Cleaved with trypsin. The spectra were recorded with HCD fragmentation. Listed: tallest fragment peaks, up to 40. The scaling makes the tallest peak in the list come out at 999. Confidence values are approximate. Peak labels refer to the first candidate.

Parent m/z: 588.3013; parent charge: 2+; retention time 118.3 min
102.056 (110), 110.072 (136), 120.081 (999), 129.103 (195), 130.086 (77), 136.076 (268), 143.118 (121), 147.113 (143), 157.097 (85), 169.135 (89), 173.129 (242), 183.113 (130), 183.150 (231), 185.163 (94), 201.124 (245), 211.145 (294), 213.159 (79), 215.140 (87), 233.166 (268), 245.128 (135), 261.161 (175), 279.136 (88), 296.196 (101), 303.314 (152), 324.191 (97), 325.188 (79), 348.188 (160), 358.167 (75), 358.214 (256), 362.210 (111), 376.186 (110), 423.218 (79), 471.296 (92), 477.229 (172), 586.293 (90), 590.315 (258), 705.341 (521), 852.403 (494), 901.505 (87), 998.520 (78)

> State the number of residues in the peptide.
10 amino acid residues.

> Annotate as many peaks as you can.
{"147.113": "y1", "348.188": "y3", "477.229": "y4", "590.315": "y5", "705.341": "y6", "852.403": "y7", "324.191": "b3", "586.293": "b5", "129.103": "y1-H2O", "130.086": "y1-NH3", "183.113": "a2", "296.196": "a3", "185.163": "int. VI-CO", "213.159": "int. VI", "233.166": "int. IF-CO", "261.161": "int. IF", "376.186": "int. IFD", "102.056": "immonium E", "120.081": "immonium F"}

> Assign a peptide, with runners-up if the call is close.
(-17.03)-QVIFDLENSK
Chance of being right: 0.99

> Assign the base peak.
The ion at m/z 120.081 is immonium F, corresponding to the immonium ion of phenylalanine.

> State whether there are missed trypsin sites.
None.

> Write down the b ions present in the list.
b3 and b5.

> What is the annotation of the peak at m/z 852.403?
The signal at m/z 852.403 is annotated y7: the last 7 residues (FDLENSK), charge 1+.